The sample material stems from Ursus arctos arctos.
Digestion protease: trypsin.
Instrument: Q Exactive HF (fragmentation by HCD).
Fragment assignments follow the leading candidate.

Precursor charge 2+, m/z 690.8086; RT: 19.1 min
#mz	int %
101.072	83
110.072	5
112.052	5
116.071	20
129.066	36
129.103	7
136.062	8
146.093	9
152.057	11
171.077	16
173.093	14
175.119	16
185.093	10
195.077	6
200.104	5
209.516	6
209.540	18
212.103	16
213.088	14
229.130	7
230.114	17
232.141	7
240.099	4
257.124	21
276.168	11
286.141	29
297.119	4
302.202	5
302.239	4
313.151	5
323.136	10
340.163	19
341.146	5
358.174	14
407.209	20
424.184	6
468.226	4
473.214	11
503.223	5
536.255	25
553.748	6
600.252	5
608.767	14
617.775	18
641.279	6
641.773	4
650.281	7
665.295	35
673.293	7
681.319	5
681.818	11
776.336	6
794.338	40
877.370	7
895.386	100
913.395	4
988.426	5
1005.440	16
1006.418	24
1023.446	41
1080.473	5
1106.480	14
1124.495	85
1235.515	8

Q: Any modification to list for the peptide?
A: Nope.

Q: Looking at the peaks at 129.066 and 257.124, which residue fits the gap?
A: The gap comes to 128.058. The residue that fits is glutamine (Q), residue mass 128.059.

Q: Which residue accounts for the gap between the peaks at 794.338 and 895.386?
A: Observed 101.048, residue mass 101.048, matched to threonine (T).

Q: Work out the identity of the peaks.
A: 895.386 = y7 | 1124.495 = y9 | 101.072 = a2 | 1023.446 = y8 | 794.338 = y6 | 129.066 = b2 | 665.295 = y5 | 536.255 = y4 | 1006.418 = y8-17 | 257.124 = b3 | 407.209 = y3 | 340.163 = b4-18 | 617.775 = y10-18^2 | 230.114 = int QT | 1005.440 = y8-18 | 212.103 = int QT-18 | 175.119 = y1 | 358.174 = b4 | 1106.480 = y9-18 | 276.168 = y2 | 1235.515 = y10-17 | 229.130 = a3 | 877.370 = y7-18 | 553.748 = y9-18^2 | 200.104 = int AQ | 341.146 = b4-17 | 503.223 = y8-18^2 | 468.226 = b5-18 | 240.099 = b3-17

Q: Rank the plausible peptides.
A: GAQTQTEEEMTR [very strong]

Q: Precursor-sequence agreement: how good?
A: Using the theoretical m/z of 690.8066, one obtains an error of +2.9 ppm.

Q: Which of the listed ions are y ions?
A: y1, y2, y3, y4, y5, y6, y7, y8 and y9.